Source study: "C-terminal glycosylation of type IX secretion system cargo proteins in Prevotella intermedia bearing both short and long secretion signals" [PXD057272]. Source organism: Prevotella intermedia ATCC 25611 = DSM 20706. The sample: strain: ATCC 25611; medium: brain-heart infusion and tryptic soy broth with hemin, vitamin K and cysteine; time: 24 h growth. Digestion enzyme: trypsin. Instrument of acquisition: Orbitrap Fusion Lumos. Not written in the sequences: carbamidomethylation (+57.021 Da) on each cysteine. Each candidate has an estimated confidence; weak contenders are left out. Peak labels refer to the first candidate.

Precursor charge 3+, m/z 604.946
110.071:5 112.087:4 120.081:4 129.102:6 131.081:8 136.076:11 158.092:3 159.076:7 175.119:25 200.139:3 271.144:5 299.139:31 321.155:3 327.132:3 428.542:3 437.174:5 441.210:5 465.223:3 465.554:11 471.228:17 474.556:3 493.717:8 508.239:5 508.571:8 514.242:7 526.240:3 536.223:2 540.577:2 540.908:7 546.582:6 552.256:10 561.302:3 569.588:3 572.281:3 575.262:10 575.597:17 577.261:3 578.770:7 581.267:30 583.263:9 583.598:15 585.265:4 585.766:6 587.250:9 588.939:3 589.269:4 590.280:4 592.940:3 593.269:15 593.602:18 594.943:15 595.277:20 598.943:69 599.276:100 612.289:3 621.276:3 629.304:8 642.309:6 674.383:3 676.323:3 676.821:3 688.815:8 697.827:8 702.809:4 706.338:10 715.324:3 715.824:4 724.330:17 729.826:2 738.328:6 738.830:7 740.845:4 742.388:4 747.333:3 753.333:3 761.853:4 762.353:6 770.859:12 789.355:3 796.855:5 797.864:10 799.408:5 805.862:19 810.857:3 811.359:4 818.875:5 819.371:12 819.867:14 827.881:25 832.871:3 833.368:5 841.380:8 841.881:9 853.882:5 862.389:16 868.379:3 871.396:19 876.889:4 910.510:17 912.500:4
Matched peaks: none
Candidate: no confident match
Observed mass: 1811.816 Da